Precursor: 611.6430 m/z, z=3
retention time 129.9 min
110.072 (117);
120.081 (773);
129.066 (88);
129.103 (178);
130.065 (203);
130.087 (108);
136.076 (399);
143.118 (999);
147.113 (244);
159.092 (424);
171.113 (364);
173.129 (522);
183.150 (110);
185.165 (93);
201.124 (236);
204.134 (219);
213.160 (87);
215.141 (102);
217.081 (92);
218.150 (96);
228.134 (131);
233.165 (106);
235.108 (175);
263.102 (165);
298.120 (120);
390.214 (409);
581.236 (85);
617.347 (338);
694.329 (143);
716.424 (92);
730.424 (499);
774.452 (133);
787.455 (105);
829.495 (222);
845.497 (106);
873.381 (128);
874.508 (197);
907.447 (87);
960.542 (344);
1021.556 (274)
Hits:
1. GLSDGEWQMVLNIWGK: confident
Modifications: none; Monoisotopic mass: 1831.8927 Da; Mass error: +7.9 ppm; Matched intensity: 60%; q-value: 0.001; Observed mass: 1831.907 Da; Order not shown by the fragments: G1-L2, S3-Q8, N12-I13
Ions assigned:
110.072 (117) [n/a];
120.081 (773) [n/a];
129.066 (88) [n/a];
129.103 (178) [y_1-H2O];
130.065 (203) [n/a];
130.087 (108) [y_1-NH3];
136.076 (399) [n/a];
143.118 (999) [a_2];
147.113 (244) [y_1];
159.092 (424) [immonium W];
171.113 (364) [b_2];
173.129 (522) [internal LS-CO];
183.150 (110) [n/a];
185.165 (93) [internal VL-CO];
201.124 (236) [internal LS];
204.134 (219) [y_2];
213.160 (87) [internal VL];
215.141 (102) [n/a];
217.081 (92) [n/a];
218.150 (96) [n/a];
228.134 (131) [internal LN];
233.165 (106) [n/a];
235.108 (175) [n/a];
263.102 (165) [n/a];
298.120 (120) [n/a];
390.214 (409) [y_3];
581.236 (85) [n/a];
617.347 (338) [y_5];
694.329 (143) [n/a];
716.424 (92) [n/a];
730.424 (499) [y_6];
774.452 (133) [n/a];
787.455 (105) [n/a];
829.495 (222) [y_7];
845.497 (106) [n/a];
873.381 (128) [b_8];
874.508 (197) [n/a];
907.447 (87) [n/a];
960.542 (344) [y_8];
1021.556 (274) [n/a]

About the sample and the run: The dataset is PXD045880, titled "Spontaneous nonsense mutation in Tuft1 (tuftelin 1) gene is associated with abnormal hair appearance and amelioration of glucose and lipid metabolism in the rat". Sample species: Rattus norvegicus. Conditions of this sample: strain: BXH6 recombinant inbred; material: liver; genotype: Tuft1 nonsense mutant. Protease: trypsin. The peptide ions were fragmented by HCD; the mass spectrometer was Orbitrap Exploris 480.